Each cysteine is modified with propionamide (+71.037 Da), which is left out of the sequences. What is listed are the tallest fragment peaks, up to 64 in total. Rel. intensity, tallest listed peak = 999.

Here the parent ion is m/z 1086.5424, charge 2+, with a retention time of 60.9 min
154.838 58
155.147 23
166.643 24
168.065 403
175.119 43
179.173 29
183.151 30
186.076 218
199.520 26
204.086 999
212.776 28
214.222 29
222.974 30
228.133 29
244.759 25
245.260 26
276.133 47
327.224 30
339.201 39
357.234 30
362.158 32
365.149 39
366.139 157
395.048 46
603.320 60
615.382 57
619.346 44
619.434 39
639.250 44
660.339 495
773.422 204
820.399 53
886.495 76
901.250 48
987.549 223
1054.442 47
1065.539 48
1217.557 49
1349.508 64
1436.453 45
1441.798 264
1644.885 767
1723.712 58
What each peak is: y5+ (603.32) | y6+ (660.34) | y7+ (773.42) | y8+ (886.50) | y9+ (987.55) | b2+ (228.13) | ox HexNAc-2H2O (168.07) | ox HexNAc-H2O (186.08) | ox HexNAc (204.09) | ox HexHexNAc (366.14) | Y0+ (1441.80) | Y1+ (1644.89)
Ranking: {"LNN(HexNAc2Hex2)ITIIGPLDMK": "90%"}
Chemical formula: C92H158N18O39S; Error: +2.2 ppm; Share of listed intensity explained: 76%; Bonds covered: 6 of 12; Species: Homo sapiens; Neutral mass: 2171.070 Da

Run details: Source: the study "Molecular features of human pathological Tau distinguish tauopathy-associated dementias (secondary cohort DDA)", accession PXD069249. Sample species: Homo sapiens. Protease: trypsin. Spectra were recorded on Q Exactive HF using HCD fragmentation.